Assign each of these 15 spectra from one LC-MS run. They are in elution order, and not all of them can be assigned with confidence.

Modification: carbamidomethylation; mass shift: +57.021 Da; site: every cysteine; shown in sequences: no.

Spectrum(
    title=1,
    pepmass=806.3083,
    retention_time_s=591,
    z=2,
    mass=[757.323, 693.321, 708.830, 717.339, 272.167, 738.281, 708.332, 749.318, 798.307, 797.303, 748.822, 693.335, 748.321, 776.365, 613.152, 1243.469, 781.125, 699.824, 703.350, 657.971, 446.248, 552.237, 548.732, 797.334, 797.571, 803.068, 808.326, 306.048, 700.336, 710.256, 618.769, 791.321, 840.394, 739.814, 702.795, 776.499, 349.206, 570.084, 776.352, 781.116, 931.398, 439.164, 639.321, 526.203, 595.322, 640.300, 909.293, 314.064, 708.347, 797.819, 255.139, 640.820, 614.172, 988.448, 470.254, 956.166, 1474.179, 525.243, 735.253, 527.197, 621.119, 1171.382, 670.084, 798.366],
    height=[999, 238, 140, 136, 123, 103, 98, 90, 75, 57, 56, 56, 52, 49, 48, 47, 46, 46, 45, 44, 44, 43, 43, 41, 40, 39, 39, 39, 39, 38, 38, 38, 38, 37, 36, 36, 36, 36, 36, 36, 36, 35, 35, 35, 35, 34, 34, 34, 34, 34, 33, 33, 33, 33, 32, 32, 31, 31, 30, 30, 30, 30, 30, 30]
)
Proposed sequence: HFRHDT(+79.97)PDSS(+79.97)PR
How sure: 0.90
Next best: HFRHDT(+79.97)PDS(+79.97)SPR, 0.05
The fragments leave the site open.
Precursor mass error: -0.5 ppm; Bonds covered: 4 of 11; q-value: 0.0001; From protein: BUD13 homolog (BUD13, Q9BRD0); Residues whose order the peaks leave open: H1-R3, H4-D5, P7-D8, S9-R12
Labelled peaks, assuming the first: 526.203 is y4, 640.300 is y6-H3PO4, 693.321 is b5, 738.281 is y6, 757.323 is precursor-H3PO4 2+, 776.365 is b6-H3PO4, 797.303 is precursor-H2O 2+, 1171.382 is y9

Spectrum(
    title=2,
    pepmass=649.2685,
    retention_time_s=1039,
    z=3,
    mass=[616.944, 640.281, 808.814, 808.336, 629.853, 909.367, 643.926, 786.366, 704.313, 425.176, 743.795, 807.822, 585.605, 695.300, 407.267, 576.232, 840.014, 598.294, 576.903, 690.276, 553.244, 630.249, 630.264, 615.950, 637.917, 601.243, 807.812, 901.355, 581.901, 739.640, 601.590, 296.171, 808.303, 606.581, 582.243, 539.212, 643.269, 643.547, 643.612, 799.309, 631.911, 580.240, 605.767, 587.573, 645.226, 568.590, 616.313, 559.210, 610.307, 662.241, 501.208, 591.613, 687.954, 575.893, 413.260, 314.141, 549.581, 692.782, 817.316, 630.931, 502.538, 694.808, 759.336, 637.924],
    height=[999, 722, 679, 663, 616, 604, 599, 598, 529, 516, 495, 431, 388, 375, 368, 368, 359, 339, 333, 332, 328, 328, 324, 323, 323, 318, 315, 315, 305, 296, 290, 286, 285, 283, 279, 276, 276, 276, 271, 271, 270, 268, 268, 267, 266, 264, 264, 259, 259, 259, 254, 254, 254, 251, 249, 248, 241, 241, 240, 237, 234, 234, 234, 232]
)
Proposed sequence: GAGQQQS(+79.97)QEM(+15.99)MEVDRR
How sure: 0.30
Next best: GAGQQQS(+79.97)QEMM(+15.99)EVDRR, 0.30
The fragments leave the site open.
Labelled peaks, assuming the first: 314.141 is b4, 425.176 is b5-NH3, 553.244 is b6-NH3, 587.573 is y13 3+, 606.581 is y14 3+, 630.264 is y15 3+, 643.269 is precursor-H2O 3+, 743.795 is y11-H2O 2+, 807.822 is y12-H2O 2+, 808.303 is y12-NH3 2+, 909.367 is y14 2+

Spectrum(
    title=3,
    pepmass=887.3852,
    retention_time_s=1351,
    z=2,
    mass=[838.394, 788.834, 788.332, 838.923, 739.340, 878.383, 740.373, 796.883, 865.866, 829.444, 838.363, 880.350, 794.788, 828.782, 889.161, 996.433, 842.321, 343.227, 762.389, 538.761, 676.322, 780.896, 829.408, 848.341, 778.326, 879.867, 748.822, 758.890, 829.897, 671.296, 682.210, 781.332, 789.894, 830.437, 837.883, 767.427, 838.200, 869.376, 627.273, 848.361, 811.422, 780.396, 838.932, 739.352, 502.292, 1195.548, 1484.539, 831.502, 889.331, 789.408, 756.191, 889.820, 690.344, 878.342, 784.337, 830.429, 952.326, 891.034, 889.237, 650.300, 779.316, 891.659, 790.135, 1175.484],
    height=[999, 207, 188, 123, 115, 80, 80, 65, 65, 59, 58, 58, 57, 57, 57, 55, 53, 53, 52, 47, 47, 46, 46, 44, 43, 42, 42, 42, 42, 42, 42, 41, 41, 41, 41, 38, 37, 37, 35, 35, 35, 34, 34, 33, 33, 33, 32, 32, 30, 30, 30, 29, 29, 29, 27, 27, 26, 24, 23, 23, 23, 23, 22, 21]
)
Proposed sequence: TPGS(+79.97)RQAS(+79.97)PTEVVER
How sure: 0.75
Next best: T(+79.97)PGSRQAS(+79.97)PTEVVER, 0.15
The fragments leave the site open.
From protein: Pumilio homolog 2 (PUM2, Q8TB72)
Labelled peaks, assuming the first: 502.292 is y4, 676.322 is y11 2+, 739.340 is y13-H3PO4 2+, 778.326 is b7, 779.316 is y13-H2O 2+, 788.332 is y13 2+, 788.834 is y13 2+ isotope, 811.422 is y7-H2O, 829.444 is y7, 838.394 is precursor-H3PO4 2+, 878.383 is precursor-H2O 2+, 996.433 is y8, 1195.548 is y10

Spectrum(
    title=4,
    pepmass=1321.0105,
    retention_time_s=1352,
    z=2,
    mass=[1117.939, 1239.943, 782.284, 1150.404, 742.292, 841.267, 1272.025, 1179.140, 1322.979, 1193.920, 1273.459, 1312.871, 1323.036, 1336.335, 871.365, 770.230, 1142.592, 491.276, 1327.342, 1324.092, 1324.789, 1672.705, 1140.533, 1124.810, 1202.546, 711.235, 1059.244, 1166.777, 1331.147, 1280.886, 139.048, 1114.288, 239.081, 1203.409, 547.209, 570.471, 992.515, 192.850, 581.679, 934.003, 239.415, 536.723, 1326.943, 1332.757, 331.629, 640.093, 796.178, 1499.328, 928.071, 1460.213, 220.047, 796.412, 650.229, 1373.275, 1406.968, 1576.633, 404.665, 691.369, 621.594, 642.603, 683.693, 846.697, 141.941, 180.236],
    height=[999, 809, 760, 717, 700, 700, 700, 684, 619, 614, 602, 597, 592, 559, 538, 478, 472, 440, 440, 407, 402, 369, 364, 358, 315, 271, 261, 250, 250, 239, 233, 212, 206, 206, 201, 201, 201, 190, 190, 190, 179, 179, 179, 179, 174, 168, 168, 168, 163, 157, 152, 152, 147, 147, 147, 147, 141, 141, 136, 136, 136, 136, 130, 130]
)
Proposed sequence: AET(+79.97)EEAEEPEEDGEEHVCVSASK
How sure: 0.60
Labelled peaks: 491.276 is y5, 711.235 is b6, 742.292 is b7-H3PO4, 1202.546 is y11, 1272.025 is precursor-H3PO4 2+, 1672.705 is y15

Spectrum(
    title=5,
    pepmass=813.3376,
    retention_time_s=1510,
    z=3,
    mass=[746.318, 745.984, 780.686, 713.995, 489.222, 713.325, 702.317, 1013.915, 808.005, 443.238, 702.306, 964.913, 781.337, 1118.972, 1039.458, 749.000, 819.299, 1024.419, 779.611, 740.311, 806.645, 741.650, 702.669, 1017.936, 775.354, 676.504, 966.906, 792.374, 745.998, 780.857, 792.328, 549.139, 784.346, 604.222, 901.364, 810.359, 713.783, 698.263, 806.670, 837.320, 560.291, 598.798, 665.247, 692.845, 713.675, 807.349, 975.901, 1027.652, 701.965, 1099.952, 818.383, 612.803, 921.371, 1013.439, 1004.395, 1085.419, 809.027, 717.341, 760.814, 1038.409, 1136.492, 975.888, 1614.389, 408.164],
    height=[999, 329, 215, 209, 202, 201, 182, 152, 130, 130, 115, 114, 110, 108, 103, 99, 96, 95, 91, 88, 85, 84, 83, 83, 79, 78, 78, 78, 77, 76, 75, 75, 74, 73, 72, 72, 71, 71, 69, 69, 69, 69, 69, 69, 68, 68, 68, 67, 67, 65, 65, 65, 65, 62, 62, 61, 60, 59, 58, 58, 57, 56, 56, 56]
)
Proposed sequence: SDPLGSTQDHALS(+79.97)QESSEPGCR
How sure: 0.40
Next best: S(+79.97)DPLGSTQDHALSQESSEPGCR, 0.05; SDPLGS(+79.97)TQDHALSQESSEPGCR, 0.05
The fragments leave the site open.
Labelled peaks, assuming the first: 489.222 is y4, 745.984 is y20 3+, 780.686 is precursor-H3PO4 3+, 792.328 is y7, 921.371 is y8, 975.888 is y17-H2O 2+, 1004.395 is y18-H2O 2+

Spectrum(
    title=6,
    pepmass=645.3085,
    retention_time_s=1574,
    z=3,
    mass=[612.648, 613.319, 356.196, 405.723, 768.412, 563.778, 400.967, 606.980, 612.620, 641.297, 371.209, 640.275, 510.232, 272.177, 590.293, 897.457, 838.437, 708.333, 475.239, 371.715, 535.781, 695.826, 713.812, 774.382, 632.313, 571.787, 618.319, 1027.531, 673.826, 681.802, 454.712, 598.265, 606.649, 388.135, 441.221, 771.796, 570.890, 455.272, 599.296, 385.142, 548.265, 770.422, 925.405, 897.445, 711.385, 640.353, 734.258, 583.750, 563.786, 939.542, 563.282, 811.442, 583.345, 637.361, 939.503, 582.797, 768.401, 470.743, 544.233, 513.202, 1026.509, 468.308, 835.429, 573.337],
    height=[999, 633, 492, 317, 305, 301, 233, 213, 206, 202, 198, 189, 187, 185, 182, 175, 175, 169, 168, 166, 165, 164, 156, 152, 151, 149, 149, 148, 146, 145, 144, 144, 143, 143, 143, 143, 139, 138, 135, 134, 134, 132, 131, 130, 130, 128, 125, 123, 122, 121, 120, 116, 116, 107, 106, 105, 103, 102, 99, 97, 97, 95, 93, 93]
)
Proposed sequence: RGLGAGAGAGEES(+79.97)PATSLPR
How sure: 0.90
Precursor mass error: -0.9 ppm; Bonds covered: 7 of 19; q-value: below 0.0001; From protein: Membrane-associated progesterone receptor component 2 (PGRMC2, O15173); Residues whose order the peaks leave open: R1-A5, G6-G8, S13-A15, T16-R20
Labelled peaks: 356.196 is b9 2+, 405.723 is y8-H3PO4 2+, 454.712 is y8 2+, 455.272 is b5, 510.232 is y9-H2O 2+, 548.265 is b13-H3PO4 2+, 563.282 is y11-H3PO4 2+, 563.786 is y11-H3PO4 2+ isotope, 573.337 is y5, 583.750 is y10 2+, 612.648 is precursor-H3PO4 3+, 632.313 is b15-H3PO4 2+, 640.353 is b8, 711.385 is b9, 768.412 is b10, 897.457 is b11, 939.503 is y9-H3PO4, 1026.509 is b12

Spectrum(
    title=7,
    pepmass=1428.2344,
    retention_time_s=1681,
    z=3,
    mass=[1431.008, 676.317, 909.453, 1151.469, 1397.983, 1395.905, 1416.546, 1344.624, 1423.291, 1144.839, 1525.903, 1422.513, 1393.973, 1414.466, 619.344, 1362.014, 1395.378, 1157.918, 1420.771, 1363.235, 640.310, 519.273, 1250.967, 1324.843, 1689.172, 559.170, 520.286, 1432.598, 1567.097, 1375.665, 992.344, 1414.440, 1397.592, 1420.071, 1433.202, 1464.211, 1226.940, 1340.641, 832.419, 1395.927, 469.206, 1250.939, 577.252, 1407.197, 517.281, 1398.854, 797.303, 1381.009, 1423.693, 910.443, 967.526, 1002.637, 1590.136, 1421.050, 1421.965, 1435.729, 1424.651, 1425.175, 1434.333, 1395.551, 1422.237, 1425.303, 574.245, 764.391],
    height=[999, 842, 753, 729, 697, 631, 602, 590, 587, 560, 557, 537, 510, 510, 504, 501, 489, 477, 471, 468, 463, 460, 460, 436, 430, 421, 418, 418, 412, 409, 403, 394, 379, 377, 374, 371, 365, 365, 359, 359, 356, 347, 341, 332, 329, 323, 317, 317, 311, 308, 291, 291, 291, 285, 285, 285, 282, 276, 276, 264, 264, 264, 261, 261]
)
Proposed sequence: unidentified

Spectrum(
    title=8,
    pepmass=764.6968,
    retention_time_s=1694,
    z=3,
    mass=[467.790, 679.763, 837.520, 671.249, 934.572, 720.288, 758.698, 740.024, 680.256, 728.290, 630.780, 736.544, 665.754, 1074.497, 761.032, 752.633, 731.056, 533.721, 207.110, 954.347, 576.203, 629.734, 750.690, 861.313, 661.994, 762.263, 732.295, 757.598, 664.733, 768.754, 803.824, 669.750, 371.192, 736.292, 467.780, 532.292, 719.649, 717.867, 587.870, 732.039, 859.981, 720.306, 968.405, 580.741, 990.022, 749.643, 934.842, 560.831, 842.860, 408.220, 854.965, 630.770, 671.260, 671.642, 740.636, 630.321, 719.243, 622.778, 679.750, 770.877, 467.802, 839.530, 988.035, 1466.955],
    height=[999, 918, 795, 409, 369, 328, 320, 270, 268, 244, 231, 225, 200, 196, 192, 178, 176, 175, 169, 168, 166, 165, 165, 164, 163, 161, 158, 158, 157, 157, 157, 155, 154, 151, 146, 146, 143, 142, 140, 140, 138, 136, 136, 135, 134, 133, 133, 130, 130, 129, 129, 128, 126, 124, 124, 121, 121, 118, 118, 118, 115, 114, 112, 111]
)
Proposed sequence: KRESESES(+79.97)DETPPAAPQLIK
How sure: 0.30
Next best: KRESES(+79.97)ESDETPPAAPQLIK, 0.20; KRESESESDET(+79.97)PPAAPQLIK, 0.05
The fragments leave the site open.
Labelled peaks, assuming the first: 467.790 is y9 2+, 630.321 is b5, 630.770 is b11-H3PO4 2+, 671.249 is b11-NH3 2+, 679.763 is b11 2+, 728.290 is b12 2+, 732.039 is precursor-H3PO4 3+, 758.698 is precursor-H2O 3+, 803.824 is b14-NH3 2+, 837.520 is y8, 934.572 is y9

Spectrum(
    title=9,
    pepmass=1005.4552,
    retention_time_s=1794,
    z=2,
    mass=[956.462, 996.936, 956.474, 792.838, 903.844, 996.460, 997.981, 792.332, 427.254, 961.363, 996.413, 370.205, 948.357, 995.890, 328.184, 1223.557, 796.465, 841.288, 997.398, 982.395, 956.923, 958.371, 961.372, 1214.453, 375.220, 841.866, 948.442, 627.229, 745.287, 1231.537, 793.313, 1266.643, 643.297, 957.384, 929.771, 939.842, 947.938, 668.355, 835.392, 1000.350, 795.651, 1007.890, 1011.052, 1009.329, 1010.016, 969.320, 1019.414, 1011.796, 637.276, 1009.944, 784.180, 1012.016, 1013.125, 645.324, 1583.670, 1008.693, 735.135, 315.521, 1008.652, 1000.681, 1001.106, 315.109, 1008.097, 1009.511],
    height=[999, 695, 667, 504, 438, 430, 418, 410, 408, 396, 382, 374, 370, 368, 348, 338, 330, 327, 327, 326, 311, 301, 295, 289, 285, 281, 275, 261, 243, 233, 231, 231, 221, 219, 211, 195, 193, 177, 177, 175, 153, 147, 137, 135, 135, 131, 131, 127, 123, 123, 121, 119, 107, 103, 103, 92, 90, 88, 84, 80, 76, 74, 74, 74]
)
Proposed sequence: DLVVPGSKPSGNDS(+79.97)CELR
How sure: 0.85
Precursor mass error: +1.7 ppm; Bonds covered: 6 of 17; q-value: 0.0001; From protein: Dual specificity protein kinase TTK (TTK, P33981); Residues whose order the peaks leave open: L2-V3, P5-S7, P9-D13, S14-R18
Labelled peaks: 328.184 is b3, 427.254 is b4, 668.355 is b7, 792.332 is y14 2+, 792.838 is y14 2+ isotope, 796.465 is b8, 841.288 is y6-H2O, 841.866 is y15 2+, 947.938 is y17 2+, 948.442 is y17 2+ isotope, 956.462 is precursor-H3PO4 2+, 996.460 is precursor-H2O 2+, 996.936 is precursor-NH3 2+, 1019.414 is y9-H3PO4, 1214.453 is y10, 1266.643 is b13, 1583.670 is y14

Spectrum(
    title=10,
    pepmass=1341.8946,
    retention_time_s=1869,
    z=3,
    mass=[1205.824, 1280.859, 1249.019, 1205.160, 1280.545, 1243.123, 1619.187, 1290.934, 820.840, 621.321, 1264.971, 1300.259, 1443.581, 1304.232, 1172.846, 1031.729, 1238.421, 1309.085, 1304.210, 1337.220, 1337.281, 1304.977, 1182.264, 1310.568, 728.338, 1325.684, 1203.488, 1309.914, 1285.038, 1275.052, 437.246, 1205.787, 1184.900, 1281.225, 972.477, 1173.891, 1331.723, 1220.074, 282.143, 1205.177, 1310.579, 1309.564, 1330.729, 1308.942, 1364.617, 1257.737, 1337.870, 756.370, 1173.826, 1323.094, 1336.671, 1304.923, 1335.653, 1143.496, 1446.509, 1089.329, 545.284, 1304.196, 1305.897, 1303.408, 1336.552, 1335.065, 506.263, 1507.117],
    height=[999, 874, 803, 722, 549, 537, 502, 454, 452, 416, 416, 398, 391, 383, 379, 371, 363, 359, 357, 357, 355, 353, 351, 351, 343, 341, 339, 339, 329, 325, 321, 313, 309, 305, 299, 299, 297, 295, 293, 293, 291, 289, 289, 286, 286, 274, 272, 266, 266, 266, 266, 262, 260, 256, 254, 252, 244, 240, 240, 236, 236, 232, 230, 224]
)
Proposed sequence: (+42.01)-AAPEPLS(+79.97)PAGGAGEEAPEEDEDEAEAEDPERPNAGAGGGR
How sure: 0.60
Labelled peaks: 282.143 is b3, 621.321 is b6, 756.370 is y9, 972.477 is b11-H3PO4, 1249.019 is y24 2+, 1304.196 is y39 3+, 1364.617 is y14-H2O

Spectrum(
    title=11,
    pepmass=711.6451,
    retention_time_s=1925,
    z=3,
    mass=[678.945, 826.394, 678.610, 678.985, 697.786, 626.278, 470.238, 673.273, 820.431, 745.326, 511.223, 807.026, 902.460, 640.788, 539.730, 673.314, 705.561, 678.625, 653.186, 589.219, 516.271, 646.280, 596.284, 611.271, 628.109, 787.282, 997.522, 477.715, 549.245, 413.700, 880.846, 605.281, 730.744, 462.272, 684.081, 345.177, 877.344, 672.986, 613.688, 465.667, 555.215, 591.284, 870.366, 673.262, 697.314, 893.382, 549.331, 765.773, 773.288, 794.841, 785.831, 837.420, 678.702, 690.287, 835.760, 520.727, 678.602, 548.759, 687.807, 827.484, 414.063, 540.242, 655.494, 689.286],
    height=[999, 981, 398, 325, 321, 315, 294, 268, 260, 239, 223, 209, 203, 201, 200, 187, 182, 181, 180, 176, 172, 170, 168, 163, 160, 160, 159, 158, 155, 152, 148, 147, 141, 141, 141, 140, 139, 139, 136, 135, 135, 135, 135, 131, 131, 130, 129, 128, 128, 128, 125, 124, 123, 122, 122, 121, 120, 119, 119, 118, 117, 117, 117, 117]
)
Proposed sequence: IIHGSESMDS(+79.97)GISLDNSYK
How sure: 0.30
Next best: IIHGSES(+79.97)MDSGISLDNSYK, 0.15; IIHGS(+79.97)ESMDSGISLDNSYK, 0.15
The fragments leave the site open.
Labelled peaks, assuming the first: 413.700 is y7 2+, 470.238 is y8 2+, 605.281 is b12-H3PO4 2+, 626.278 is y5, 678.985 is precursor-H3PO4 3+, 697.786 is b13 2+, 745.326 is b14-H2O 2+, 826.394 is y7

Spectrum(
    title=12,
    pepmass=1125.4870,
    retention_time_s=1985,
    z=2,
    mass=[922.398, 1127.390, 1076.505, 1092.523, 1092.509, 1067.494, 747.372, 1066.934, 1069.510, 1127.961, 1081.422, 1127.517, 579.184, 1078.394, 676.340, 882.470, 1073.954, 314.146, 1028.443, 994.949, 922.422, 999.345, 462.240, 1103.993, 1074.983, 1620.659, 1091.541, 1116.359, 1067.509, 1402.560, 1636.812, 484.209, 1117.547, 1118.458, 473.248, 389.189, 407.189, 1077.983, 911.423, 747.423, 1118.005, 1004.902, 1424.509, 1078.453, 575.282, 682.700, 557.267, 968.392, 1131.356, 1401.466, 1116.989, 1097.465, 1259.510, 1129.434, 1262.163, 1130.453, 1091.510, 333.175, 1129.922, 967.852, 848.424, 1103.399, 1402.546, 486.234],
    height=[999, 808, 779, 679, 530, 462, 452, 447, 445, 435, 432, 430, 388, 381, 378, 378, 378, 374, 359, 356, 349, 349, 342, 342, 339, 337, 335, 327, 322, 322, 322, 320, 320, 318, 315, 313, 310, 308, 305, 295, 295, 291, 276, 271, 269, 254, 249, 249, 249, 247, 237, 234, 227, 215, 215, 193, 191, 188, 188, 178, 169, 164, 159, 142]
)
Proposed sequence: SAFTPATATGSS(+79.97)PS(+79.97)PVLGQGEK
How sure: 0.60
Next best: SAFTPATATGS(+79.97)SPS(+79.97)PVLGQGEK, 0.25
The fragments leave the site open.
From protein: Intersectin-1 (ITSN1, Q15811)
Labelled peaks, assuming the first: 333.175 is y3, 389.189 is b4-H2O, 407.189 is b4, 486.234 is b5-H2O, 557.267 is b6-H2O, 575.282 is b6, 676.340 is b7, 747.372 is b8, 848.424 is b9, 922.398 is y18 2+, 1076.505 is precursor-H3PO4 2+, 1091.510 is y10, 1116.989 is precursor-NH3 2+, 1402.560 is y13

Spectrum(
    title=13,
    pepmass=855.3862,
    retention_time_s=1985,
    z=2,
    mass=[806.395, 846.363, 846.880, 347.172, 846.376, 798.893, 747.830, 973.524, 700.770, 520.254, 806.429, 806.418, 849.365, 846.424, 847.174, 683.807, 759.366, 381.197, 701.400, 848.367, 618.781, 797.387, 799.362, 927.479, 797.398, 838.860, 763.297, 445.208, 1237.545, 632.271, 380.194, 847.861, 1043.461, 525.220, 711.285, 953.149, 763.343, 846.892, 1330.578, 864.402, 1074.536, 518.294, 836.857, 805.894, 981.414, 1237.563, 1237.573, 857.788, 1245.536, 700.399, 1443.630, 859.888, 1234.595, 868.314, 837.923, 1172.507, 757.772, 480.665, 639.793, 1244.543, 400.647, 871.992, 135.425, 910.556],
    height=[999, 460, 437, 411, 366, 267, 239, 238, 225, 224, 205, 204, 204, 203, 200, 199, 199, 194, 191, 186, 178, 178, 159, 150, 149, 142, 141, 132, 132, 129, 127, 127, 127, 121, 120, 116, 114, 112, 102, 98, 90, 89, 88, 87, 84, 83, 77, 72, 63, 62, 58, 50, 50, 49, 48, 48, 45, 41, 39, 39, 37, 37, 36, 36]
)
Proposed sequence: EHISAENMS(+79.97)LETLR
How sure: 0.95
Precursor mass error: +5.1 ppm; Bonds covered: 4 of 13; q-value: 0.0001; From protein: DNA repair protein XRCC4 (XRCC4, Q13426); Residues whose order the peaks leave open: E1-I3, S4-A5, N7-L10, E11-R14
Labelled peaks: 380.194 is b3, 518.294 is y4, 520.254 is b5-H2O, 700.399 is y6-H3PO4, 763.343 is b7-H2O, 806.395 is precursor-H3PO4 2+, 846.376 is precursor-H2O 2+, 846.880 is precursor-H2O 2+ isotope, 981.414 is b9-H3PO4, 1043.461 is y8, 1074.536 is y9-H3PO4, 1172.507 is y9, 1330.578 is y11

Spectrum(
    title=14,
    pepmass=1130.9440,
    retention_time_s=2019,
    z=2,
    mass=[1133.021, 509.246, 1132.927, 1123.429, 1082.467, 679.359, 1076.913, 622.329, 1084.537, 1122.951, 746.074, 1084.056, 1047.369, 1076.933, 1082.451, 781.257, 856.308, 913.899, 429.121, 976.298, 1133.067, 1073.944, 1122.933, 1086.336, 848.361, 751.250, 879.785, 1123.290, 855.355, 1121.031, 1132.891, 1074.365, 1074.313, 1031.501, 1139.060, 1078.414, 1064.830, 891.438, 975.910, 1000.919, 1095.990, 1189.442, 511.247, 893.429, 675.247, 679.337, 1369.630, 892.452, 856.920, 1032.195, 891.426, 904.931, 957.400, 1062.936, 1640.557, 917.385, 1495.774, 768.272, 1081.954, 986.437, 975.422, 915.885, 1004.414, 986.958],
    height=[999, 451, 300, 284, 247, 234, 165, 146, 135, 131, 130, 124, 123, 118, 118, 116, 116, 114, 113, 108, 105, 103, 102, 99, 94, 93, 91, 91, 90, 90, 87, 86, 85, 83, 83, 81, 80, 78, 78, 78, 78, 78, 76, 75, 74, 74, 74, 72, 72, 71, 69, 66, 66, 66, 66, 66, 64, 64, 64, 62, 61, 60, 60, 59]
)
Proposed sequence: MGMGNNYSGGYGT(+79.97)PDGLGGYGR
How sure: 0.90
Precursor mass error: +0.9 ppm; Bonds covered: 6 of 21; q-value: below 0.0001; From protein: Heterogeneous nuclear ribonucleoprotein H3 (HNRNPH3, P31942); Residues whose order the peaks leave open: M1-Y7, S8-G12, P14-D15, G18-R22
Labelled peaks: 509.246 is y5, 622.329 is y6, 679.359 is y7, 751.250 is b7-NH3, 768.272 is b7, 891.426 is y9, 1031.501 is y11-H3PO4, 1081.954 is precursor-H3PO4 2+, 1082.451 is precursor-H3PO4 2+ isotope, 1189.442 is b12

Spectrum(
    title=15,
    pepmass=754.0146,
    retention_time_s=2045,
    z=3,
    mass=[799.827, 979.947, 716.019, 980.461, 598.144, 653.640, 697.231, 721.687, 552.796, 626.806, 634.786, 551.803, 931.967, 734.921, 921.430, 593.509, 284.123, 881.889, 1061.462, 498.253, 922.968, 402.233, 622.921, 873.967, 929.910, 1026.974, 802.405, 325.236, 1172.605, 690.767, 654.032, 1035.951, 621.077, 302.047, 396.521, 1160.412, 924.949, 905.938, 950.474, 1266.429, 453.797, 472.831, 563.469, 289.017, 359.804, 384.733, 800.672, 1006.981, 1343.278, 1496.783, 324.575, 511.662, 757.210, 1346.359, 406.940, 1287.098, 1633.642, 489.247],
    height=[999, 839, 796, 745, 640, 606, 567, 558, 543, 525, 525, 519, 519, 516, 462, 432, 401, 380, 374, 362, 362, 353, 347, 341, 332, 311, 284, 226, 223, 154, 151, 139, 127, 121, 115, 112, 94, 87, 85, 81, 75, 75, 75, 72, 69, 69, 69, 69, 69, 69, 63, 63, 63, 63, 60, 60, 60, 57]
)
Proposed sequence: TAEPVKS(+79.97)PTS(+79.97)PTQNLFPASK
How sure: 0.50
Next best: TAEPVKS(+79.97)PT(+79.97)SPTQNLFPASK, 0.10; TAEPVKS(+79.97)PTSPT(+79.97)QNLFPASK, 0.10; TAEPVKSPT(+79.97)S(+79.97)PTQNLFPASK, 0.10
The fragments leave the site open.
Labelled peaks, assuming the first: 284.123 is b3-H2O, 402.233 is y4, 498.253 is b5, 551.803 is y10 2+, 653.640 is y17 3+, 799.827 is b14 2+, 881.889 is y15 2+, 929.910 is b16 2+, 979.947 is y17 2+, 1035.951 is y18-NH3 2+

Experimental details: Derived from Homo sapiens. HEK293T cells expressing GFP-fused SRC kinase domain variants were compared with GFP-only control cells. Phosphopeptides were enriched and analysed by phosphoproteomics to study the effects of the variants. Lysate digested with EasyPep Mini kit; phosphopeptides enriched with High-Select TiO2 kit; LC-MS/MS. Conditions of this sample: strain: HEK293T; material: cell lysate; extract: TiO2 phosphopeptide enrichment; genotype: GFP only (control). Protein digestion was performed with trypsin.